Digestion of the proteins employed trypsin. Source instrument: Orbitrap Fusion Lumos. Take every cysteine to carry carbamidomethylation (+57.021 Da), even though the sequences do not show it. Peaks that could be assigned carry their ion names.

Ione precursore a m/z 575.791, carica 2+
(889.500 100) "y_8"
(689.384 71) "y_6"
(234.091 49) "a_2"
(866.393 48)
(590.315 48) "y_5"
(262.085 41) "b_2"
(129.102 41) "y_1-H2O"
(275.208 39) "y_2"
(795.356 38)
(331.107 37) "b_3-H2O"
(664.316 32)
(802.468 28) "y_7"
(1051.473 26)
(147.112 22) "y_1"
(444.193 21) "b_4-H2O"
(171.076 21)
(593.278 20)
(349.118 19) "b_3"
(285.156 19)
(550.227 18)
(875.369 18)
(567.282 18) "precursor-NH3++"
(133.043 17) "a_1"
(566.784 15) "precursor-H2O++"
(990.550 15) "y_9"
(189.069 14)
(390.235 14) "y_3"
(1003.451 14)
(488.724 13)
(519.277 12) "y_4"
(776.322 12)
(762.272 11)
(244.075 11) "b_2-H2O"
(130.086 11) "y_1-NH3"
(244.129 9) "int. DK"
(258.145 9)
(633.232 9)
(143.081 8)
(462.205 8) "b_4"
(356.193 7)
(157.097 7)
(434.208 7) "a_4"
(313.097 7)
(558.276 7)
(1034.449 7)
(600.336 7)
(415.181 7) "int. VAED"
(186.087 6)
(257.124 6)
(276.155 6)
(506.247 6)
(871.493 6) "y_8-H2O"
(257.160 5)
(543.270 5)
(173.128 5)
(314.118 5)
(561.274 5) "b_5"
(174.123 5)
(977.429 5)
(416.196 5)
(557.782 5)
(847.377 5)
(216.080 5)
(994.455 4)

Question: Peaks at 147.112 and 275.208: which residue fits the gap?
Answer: The gap is 128.096, which matches lysine (K), residue mass 128.095.

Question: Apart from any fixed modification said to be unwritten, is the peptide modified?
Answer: Modifications to report: none.

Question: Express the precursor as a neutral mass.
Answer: Computed: 1149.567 Da. Method: (m/z − 1.00728) × 2.

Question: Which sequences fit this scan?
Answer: CTSIVAEDKK, high

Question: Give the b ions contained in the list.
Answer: b2, b3, b4 and b5.

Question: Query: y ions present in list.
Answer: y1, y2, y3, y4, y5, y6, y7, y8 and y9.

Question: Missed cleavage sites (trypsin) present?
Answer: Total missed: 1 (after K9).

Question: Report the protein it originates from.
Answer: Acid ceramidase (ASAH1, Q13510), residues 143 to 152.